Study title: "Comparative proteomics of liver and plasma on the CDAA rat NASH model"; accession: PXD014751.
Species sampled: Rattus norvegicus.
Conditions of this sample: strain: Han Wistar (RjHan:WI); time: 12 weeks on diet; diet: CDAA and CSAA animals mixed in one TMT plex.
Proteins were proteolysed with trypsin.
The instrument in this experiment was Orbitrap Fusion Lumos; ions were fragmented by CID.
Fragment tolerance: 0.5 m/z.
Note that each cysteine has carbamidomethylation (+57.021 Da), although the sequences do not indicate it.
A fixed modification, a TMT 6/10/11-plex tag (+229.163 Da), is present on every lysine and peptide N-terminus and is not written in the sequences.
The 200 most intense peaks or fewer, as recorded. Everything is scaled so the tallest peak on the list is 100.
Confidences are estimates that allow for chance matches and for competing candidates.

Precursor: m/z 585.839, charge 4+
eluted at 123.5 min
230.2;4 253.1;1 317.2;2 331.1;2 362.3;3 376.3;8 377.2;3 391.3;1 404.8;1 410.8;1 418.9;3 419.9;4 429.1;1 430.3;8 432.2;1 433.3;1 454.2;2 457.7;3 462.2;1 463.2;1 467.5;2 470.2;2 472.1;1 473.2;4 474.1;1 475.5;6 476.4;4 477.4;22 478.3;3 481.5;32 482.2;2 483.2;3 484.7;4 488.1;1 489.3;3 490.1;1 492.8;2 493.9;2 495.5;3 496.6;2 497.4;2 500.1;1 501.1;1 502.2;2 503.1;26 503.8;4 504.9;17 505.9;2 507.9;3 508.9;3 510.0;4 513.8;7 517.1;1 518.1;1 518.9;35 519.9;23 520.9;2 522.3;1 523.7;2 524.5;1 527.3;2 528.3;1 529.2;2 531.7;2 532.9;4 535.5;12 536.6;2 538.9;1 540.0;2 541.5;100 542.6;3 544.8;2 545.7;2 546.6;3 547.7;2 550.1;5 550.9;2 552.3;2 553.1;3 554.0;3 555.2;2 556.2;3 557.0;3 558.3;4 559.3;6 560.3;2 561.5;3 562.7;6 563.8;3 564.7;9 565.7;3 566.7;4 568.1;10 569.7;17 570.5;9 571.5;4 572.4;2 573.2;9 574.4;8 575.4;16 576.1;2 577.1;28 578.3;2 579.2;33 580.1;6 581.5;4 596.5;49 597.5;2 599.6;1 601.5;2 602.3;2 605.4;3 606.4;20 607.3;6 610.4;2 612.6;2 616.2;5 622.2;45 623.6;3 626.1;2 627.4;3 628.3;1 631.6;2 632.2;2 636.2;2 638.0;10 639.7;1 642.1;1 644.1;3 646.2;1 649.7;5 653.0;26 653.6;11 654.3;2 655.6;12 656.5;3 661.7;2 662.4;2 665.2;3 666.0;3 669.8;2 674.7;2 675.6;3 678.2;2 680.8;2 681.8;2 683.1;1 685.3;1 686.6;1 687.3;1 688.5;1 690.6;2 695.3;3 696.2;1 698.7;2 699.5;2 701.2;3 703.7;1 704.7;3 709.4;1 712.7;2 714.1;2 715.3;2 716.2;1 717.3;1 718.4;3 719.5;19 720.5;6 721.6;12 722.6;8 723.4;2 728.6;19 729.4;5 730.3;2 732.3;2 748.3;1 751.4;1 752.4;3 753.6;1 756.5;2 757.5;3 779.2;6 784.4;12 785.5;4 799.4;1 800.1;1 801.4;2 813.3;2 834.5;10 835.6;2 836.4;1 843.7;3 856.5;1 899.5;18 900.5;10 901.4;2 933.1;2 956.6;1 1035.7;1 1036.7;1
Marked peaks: b11+++ = 541.5, y6++ = 596.5, b13+++ = 622.2, b8++ = 518.9, b12+++ = 579.2, y8+++ = 481.5, b10+++ = 503.1, y7++ = 653.0, y2 = 477.4, y3 = 606.4, y4 = 719.5, b7 = 899.5, b9++ = 575.4, b6 = 784.4, y8++ = 721.6, y5 = 834.5, b7 13C = 900.5, y13+++ = 638.0, y1 = 376.3, b2 = 430.3, y3 13C = 607.3, y4 13C = 720.5, b6 13C = 785.5, y1 13C = 377.2, y2 13C = 478.3, b3 = 527.3, y5 13C = 835.6
Peptide matches:
* SLPGAEDHIKDLETK: 99%
Mods: only the fixed ones | Molecular formula: C95[13C]12H177N22[15N]3O32 | Explained intensity: 49% | Cleavages seen: 11 of 14 | Organism: Rattus norvegicus | Precursor neutral mass: 2339.327 Da